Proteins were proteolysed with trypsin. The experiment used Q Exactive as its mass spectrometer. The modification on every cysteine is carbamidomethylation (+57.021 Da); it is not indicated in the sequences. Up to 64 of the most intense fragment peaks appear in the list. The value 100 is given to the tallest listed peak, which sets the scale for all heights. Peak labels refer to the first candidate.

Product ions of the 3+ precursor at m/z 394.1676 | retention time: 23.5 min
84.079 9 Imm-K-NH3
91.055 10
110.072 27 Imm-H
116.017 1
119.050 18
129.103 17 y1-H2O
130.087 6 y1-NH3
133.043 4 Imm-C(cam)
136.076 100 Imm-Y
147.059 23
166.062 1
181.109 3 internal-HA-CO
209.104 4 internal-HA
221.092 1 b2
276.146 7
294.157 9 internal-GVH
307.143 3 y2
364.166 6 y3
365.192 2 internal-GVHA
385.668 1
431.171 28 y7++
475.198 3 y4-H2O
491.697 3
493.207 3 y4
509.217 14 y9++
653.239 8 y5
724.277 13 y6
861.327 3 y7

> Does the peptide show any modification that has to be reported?
None to report.

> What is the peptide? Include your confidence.
YGVHACEGCK
How sure: 0.99
Runners-up: none

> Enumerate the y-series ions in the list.
y2, y3, y4, y5, y6, y7 and y9.

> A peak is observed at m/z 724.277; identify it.
m/z 724.277 corresponds to y6, i.e. the last 6 residues (ACEGCK), charge 1+.

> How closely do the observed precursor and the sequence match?
The m/z should be 394.1673 in theory, so the error is +0.7 ppm.

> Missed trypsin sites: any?
No missed cleavages.